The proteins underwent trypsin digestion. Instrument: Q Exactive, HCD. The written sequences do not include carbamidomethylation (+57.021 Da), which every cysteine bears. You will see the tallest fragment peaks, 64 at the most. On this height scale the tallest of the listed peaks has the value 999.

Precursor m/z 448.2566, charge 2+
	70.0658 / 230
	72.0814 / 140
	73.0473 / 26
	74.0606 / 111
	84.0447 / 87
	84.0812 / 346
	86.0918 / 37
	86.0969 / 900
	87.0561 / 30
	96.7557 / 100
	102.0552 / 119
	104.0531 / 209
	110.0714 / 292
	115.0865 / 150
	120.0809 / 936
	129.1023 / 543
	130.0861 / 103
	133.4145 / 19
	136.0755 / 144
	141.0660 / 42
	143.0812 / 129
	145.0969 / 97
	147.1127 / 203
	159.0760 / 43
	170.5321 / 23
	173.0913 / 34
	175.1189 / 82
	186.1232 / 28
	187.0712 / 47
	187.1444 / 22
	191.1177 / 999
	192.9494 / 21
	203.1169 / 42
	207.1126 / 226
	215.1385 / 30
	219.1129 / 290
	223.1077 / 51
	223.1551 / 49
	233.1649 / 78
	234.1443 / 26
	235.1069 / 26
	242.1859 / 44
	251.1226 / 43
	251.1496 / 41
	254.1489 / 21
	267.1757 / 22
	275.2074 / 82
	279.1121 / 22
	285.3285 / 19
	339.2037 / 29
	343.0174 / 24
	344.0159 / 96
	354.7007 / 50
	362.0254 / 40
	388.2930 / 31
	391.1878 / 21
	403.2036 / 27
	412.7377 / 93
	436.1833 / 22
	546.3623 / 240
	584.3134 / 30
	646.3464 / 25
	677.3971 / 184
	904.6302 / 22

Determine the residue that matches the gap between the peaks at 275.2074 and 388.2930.
The gap equals 113.0856 and corresponds to leucine or isoleucine (L/I), which has a residue mass of 113.0841.

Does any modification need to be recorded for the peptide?
No modifications to list.

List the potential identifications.
1. AFMGTLKK [99%]

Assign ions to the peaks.
74.0606 -> imm. T, 84.0812 -> imm. K-NH3, 86.0969 -> imm. L/I, 104.0531 -> imm. M, 120.0809 -> imm. F, 129.1023 -> y1-H2O, 130.0861 -> y1-NH3, 141.0660 -> internal GT-H2O, 147.1127 -> y1, 159.0760 -> internal GT, 187.1444 -> internal TL-CO, 191.1177 -> a2, 215.1385 -> internal TL, 219.1129 -> b2, 242.1859 -> internal LK, 275.2074 -> y2, 339.2037 -> y6++, 388.2930 -> y3, 403.2036 -> internal MGTL, 412.7377 -> y7++, 546.3623 -> y5, 677.3971 -> y6